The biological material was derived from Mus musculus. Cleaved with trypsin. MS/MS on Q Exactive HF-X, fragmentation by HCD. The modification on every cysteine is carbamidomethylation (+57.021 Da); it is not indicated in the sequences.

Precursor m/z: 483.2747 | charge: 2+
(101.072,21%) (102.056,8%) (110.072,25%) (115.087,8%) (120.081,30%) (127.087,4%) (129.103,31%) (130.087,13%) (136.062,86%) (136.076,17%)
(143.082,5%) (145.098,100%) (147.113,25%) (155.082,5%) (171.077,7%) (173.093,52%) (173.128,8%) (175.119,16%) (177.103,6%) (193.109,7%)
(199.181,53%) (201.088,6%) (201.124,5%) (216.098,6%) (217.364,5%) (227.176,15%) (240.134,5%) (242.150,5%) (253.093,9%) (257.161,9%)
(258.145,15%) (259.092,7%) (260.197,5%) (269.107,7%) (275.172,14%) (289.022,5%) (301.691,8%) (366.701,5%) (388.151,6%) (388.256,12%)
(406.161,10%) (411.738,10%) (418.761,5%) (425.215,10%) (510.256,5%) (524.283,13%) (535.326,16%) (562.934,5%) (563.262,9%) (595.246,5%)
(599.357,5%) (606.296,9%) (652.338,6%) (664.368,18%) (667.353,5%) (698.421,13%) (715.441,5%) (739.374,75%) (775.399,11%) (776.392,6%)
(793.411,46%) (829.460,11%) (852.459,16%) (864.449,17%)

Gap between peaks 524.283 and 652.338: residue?
The step is 128.055; glutamine (Q) has residue mass 128.059 and matches it.

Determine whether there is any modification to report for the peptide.
No modification to report.

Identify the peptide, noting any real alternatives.
- ILSQVSYR, high

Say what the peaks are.
ion	m/z
immonium Q	101.072
immonium Y	136.076
y1	175.119
a2	199.181
b2	227.176
y3	425.215
y4	524.283
y5	652.338
y6	739.374
y7	852.459

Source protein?
cGMP-inhibited 3',5'-cyclic phosphodiesterase 3A (Pde3a, Q9Z0X4), residues 710 to 717.